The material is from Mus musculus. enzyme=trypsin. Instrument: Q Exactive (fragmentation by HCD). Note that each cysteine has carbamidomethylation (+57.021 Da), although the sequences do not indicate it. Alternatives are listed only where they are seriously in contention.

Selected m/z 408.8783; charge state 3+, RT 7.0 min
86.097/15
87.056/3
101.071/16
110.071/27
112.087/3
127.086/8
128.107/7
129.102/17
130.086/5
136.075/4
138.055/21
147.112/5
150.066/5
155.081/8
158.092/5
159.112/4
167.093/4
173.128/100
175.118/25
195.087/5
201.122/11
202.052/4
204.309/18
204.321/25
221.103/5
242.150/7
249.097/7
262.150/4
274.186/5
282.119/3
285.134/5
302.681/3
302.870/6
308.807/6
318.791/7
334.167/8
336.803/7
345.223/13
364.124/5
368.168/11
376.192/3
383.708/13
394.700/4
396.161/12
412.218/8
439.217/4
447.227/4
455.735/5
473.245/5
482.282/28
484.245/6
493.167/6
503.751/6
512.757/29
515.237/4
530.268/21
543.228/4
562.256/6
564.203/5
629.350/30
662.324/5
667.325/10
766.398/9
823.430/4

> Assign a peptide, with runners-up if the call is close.
* TVGGSGHFHAVR (99%)

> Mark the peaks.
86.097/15 ?
87.056/3 ?
101.071/16 ?
110.071/27 imm H
112.087/3 imm R-NH3
127.086/8 ?
128.107/7 ?
129.102/17 ?
130.086/5 ?
136.075/4 ?
138.055/21 ?
147.112/5 ?
150.066/5 ?
155.081/8 ?
158.092/5 y1-NH3
159.112/4 ?
167.093/4 internal GH-CO
173.128/100 a2
175.118/25 y1
195.087/5 internal GH
201.122/11 b2
202.052/4 ?
204.309/18 ?
204.321/25 ?
221.103/5 ?
242.150/7 ?
249.097/7 ?
262.150/4 ?
274.186/5 y2
282.119/3 internal SGH
285.134/5 internal HF
302.681/3 ?
302.870/6 ?
308.807/6 ?
318.791/7 ?
334.167/8 ?
336.803/7 ?
345.223/13 y3
364.124/5 ?
368.168/11 ?
376.192/3 ?
383.708/13 y6(2+)
394.700/4 ?
396.161/12 ?
412.218/8 y7(2+)
439.217/4 ?
447.227/4 ?
455.735/5 y8(2+)
473.245/5 ?
482.282/28 y4
484.245/6 y9(2+)
493.167/6 ?
503.751/6 y10-H2O(2+)
512.757/29 y10(2+)
515.237/4 ?
530.268/21 ?
543.228/4 ?
562.256/6 ?
564.203/5 ?
629.350/30 y5
662.324/5 ?
667.325/10 ?
766.398/9 ?
823.430/4 y7

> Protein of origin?
Obscurin (Obscn, A2AAJ9), residues 3208 to 3219.

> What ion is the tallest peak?
Peak at m/z 173.128, assigned a2: the first 2 residues (TV), charge 1+, minus CO.

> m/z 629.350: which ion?
At m/z 629.350: y5, corresponding to the last 5 residues (FHAVR), charge 1+.